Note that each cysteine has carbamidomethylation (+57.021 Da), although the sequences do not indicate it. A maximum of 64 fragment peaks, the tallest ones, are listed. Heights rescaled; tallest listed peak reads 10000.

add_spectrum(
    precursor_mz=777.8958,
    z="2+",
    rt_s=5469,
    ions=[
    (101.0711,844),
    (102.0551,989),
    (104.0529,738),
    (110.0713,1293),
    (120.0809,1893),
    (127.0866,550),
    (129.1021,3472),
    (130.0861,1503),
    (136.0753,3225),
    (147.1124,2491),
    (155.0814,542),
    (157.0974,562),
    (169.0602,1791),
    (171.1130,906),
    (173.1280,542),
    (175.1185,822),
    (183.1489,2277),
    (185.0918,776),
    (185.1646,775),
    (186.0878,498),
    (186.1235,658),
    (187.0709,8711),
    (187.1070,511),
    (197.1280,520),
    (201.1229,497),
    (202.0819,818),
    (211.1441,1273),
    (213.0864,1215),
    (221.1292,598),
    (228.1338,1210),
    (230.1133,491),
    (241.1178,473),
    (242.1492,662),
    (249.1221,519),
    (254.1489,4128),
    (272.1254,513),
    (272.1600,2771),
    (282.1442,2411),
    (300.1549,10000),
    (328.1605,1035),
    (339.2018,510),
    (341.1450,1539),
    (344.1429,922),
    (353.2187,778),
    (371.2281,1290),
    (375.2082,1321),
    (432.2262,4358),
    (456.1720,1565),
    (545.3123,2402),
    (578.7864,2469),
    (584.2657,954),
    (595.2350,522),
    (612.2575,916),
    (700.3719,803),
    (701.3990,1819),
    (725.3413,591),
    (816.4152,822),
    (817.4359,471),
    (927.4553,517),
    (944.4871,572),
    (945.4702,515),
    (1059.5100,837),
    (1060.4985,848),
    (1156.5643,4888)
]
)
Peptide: EGIVPDQDGVIGPMK
P(correct): 0.99
Competing matches: -
Mods: none
Calculated mass: 1553.7759 Da
Precursor error: +0.7 ppm
Intensity explained: 66%
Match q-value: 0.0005
Order not fixed by the main ion series: E1-G2, Q7-D8, G9-V10, P13-M14
Labelled peaks: 101.0711 -> imm Q, 102.0551 -> a1, 104.0529 -> imm M, 127.0866 -> GP-CO internal, 129.1021 -> y1-H2O, 130.0861 -> y1-NH3, 147.1124 -> y1, 155.0814 -> GP internal, 157.0974 -> GV internal, 169.0602 -> b2-H2O, 171.1130 -> GI internal, 185.0918 -> PD-CO internal, 187.0709 -> b2, 197.1280 -> VP internal, 213.0864 -> PD internal, 272.1254 -> DGV internal, 272.1600 -> a3, 282.1442 -> b3-H2O, 300.1549 -> b3, 341.1450 -> PDQ internal, 375.2082 -> y3, 432.2262 -> y4, 456.1720 -> PDQD internal, 545.3123 -> y5, 578.7864 -> y11 2+, 612.2575 -> PDQDGV internal, 701.3990 -> y7, 927.4553 -> y9-NH3, 944.4871 -> y9, 1059.5100 -> y10, 1156.5643 -> y11

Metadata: Digestion of the proteins employed trypsin. Acquisition: HCD on Q Exactive.